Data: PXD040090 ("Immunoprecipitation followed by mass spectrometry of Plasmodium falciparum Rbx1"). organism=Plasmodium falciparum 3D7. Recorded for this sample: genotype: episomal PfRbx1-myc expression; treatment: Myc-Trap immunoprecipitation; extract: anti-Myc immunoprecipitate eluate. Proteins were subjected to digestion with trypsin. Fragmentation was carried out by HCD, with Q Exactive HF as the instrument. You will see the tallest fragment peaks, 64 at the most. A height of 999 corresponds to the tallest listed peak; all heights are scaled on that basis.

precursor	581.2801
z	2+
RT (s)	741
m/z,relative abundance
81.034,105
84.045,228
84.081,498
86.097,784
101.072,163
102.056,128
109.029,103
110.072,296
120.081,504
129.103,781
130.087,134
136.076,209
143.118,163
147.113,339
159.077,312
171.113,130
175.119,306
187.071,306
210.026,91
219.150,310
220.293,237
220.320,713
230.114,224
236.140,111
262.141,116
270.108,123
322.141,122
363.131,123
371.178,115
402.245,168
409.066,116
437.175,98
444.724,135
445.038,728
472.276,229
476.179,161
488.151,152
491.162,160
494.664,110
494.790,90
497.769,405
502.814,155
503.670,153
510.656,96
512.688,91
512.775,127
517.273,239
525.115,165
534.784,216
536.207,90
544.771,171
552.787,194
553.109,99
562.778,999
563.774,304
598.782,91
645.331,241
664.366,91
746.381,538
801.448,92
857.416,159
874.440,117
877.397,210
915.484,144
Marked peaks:
y1	175.119
y3	402.245
y4	517.273
y5	645.331
y6	746.381
y7	874.440
b2	187.071
y7-17	857.416
b3-18	270.108
a2	159.077
Imm-Q-17	84.045
Imm-L/I	86.097
Imm-Q	101.072
Rank 1: DATQTQDNLR
Probability: 99%
Modifications: none | Molecular formula: C45H76N16O20 | Mass error: +3.0 ppm | Bonds covered: 7 of 9 | From protein: Uncharacterized protein (PF3D7_0701900, Q8IC48) | Precursor neutral mass: 1160.546 Da